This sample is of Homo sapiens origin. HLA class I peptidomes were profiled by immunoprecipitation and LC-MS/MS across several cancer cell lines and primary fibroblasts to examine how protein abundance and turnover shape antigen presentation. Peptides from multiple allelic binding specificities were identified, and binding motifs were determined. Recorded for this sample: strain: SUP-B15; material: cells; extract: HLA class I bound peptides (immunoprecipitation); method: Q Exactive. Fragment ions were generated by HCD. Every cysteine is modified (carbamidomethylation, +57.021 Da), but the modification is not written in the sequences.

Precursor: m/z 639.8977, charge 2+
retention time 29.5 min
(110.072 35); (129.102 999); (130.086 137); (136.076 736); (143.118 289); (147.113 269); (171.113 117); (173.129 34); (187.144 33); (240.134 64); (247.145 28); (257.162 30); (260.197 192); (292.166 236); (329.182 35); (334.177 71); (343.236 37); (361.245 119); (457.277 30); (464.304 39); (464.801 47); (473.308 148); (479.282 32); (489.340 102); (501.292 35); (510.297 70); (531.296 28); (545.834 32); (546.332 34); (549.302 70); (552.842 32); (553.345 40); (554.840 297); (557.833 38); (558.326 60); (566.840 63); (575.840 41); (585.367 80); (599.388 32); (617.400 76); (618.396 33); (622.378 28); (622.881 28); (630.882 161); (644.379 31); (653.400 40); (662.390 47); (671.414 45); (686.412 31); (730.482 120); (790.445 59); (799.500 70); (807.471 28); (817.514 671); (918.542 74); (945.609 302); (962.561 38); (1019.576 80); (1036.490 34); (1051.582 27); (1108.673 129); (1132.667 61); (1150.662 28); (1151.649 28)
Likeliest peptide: GLYKSIQKTLK (prob. 0.99)
Molecular formula: C59H103N15O16
Calculated mass: 1277.7707 Da
Bonds covered: 9 of 10
From protein: Very-long-chain (3R)-3-hydroxyacyl-CoA dehydratase 1 (HACD1, B0YJ81)
Position in protein: 106-116
Organism: Homo sapiens
Order not shown by the fragments: G1-L2
Fragment assignments: 147.11 y1 | 260.20 y2 | 361.25 y3 | 489.34 y4 | 617.40 y5 | 730.48 y6 | 817.51 y7 | 945.61 y8 | 473.31 y8++ | 1108.67 y9 | 554.84 y9++ | 171.11 b2 | 334.18 b3 | 549.30 b5 | 662.39 b6 | 790.45 b7 | 918.54 b8 | 510.30 b9++ | 1132.67 b10 | 566.84 b10++ | 129.10 y1-H2O | 130.09 y1-NH3 | 343.24 y3-H2O | 599.39 y5-H2O | 799.50 y7-H2O | 464.30 y8-H2O++ | 545.83 y9-H2O++ | 546.33 y9-NH3++ | 531.30 b5-H2O | 644.38 b6-H2O | 501.29 b9-H2O++ | 557.83 b10-H2O++ | 558.33 b10-NH3++ | 143.12 a2 | 630.88 precursor-H2O++ | 257.16 internal QK | 292.17 internal YK | 329.18 internal SIQ | 457.28 internal KSIQ | 136.08 imm. Y